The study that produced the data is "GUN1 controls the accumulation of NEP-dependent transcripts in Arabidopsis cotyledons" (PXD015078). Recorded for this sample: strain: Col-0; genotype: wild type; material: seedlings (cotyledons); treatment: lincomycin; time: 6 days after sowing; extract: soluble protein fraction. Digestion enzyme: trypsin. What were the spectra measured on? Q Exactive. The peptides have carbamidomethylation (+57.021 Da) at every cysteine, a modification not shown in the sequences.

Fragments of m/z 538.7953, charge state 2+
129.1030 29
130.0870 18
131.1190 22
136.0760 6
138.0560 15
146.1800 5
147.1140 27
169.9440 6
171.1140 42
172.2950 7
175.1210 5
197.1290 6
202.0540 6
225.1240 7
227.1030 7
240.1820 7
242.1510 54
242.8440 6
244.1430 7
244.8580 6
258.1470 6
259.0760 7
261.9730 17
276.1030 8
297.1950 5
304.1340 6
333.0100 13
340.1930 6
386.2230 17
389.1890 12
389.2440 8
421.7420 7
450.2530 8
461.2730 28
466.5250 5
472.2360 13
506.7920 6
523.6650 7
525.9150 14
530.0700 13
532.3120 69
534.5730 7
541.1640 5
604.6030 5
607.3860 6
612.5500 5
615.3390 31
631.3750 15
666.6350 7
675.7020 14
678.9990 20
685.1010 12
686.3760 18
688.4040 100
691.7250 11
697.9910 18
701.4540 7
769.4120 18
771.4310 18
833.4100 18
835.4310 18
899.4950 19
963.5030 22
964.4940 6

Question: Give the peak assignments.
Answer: 688.4040 y8, 532.3120 y6, 242.1510 b3, 171.1140 b2, 129.1030 y1-18, 461.2730 y5, 147.1140 y1, 963.5030 y11, 899.4950 y11-64, 130.0870 y1-17, 835.4310 y9, 631.3750 y7, 389.1890 b4, 276.1030 int GAM[Oxidation], 304.1340 int M[Oxidation]GV, 258.1470 y6-17^2

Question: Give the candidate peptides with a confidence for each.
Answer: LGAM[Oxidation]GVAGGSIK
Confidence: 99%
Other contenders: none